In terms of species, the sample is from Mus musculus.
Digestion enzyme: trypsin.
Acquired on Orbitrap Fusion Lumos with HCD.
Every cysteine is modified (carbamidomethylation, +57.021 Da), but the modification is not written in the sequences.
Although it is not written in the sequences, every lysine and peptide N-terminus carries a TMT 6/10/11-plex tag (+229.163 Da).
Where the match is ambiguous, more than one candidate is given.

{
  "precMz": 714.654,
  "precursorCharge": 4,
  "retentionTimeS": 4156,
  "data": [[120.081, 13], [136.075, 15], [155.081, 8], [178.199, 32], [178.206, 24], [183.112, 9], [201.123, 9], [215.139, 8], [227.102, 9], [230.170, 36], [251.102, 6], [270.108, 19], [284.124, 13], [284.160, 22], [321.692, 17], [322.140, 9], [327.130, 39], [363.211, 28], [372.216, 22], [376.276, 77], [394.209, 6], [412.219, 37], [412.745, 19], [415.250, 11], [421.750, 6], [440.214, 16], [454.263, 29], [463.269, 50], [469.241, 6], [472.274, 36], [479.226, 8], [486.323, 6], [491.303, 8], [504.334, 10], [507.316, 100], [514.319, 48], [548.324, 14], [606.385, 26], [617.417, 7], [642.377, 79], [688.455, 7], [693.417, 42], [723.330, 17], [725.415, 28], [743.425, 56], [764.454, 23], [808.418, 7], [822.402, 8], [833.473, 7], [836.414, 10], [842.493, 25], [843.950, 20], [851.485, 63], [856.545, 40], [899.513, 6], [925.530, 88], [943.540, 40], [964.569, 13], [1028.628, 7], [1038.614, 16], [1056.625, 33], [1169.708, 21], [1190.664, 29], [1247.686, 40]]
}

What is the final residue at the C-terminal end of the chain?
Lysine, written K.

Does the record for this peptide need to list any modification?
No, there is none to report.

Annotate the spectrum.
int. PG at 155.08 | int. TV-18 at 183.11 | int. TV at 201.12 | int. TL at 215.14 | int. PE at 227.10 | tag ion at 230.17 | int. PGD at 270.11 | int. GPE at 284.12 | int. PGDG at 327.13 | y1 at 376.28 | b3 at 415.25 | int. PGDGI at 440.21 | a4 at 486.32 | y2 at 507.32 | b4 at 514.32 | y3 at 606.39 | b5 at 642.38 | y4 at 693.42 | b6-18 at 725.42 | b6 at 743.43 | y5 at 764.45 | y6-18 at 833.47 | b7 at 842.49 | y15^2 at 843.95 | y6 at 851.49 | b8-18 at 925.53 | b8 at 943.54 | y7 at 964.57 | a9 at 1028.63 | b9-18 at 1038.61 | b9 at 1056.63 | b10 at 1169.71 | y9 at 1190.66 | y10 at 1247.69

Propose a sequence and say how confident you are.
AGGVQTVTLIPGDGIGPEISASVMK
Confidence in the match: firm

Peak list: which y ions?
y1, y2, y3, y4, y5, y6, y7, y9, y10 and y15.

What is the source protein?
Isocitrate dehydrogenase [NAD] subunit alpha, mitochondrial (Idh3a, Q9D6R2), residues 28 to 52.

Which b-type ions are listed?
b3, b4, b5, b6, b7, b8, b9 and b10.